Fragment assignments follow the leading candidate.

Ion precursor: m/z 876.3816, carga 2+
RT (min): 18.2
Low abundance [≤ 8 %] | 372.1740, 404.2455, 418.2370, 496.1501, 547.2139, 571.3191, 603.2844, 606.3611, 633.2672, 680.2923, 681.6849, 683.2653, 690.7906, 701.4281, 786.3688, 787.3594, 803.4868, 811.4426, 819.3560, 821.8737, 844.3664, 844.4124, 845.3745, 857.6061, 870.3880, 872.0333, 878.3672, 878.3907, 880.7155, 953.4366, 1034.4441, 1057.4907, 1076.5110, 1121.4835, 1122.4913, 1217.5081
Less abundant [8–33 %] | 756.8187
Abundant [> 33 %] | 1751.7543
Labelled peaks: 418.2370 (y_4) | 786.3688 (y_7) | 1034.4441 (y_9) | 1121.4835 (y_10) | 690.7906 (y_12^2) | 372.1740 (b_3) | 819.3560 (b_7) | 1217.5081 (y_11-CH4SO) | 1122.4913 (y_10+i)
Hits:
1. LEEVC(cam)STM(ox)AC(cam)HGSVR | high, 90%
Modified residues: carbamidomethylation on C5, oxidation on M8 and carbamidomethylation on C10; Chemical formula: C68H114N22O26S3; Monoisotopic mass: 1750.7437 Da; Share of listed intensity explained: 10%; Backbone bonds with an ion: 6 of 14; Protein: DNA mismatch repair protein MutL (mutL, B8H173); Neutral mass: 1750.749 Da

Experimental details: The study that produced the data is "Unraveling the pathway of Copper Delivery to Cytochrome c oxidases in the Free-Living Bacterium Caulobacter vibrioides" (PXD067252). Organism(s): Caulobacter vibrioides NA1000. Conditions of this sample: strain: NA1000; material: whole cells. The digestion used trypsin. The mass spectrometer used for acquisition was timsTOF Pro.